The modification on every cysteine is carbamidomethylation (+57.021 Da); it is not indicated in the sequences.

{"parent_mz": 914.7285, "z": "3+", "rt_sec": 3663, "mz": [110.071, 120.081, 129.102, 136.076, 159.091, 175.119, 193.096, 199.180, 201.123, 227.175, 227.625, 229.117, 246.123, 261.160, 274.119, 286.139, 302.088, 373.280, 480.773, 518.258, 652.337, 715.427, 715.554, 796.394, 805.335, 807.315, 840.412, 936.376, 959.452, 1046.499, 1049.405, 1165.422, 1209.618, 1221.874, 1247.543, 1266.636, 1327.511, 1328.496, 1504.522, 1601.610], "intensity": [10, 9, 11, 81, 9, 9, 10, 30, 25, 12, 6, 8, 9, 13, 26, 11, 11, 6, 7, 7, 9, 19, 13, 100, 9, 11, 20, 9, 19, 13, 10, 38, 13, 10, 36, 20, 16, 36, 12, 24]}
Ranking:
1. DIGYNGYGTGYNGYGGSSYGSSYNLR: 0.90
Mods: none
Theoretical neutral mass: 2741.1630 Da
Observed mass: 2741.164 Da
Explained peaks:
immonium Y: 136.076
y1+: 175.119
a2+: 201.123
b2+: 229.117
b3+: 286.139
y5+: 652.337
y7+: 796.394
y8+: 959.452
y9+: 1046.499
y12+: 1247.543

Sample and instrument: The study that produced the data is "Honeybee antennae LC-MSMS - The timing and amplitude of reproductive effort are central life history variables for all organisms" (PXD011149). The material is from Apis mellifera. The proteins underwent trypsin digestion. The instrument was Q Exactive.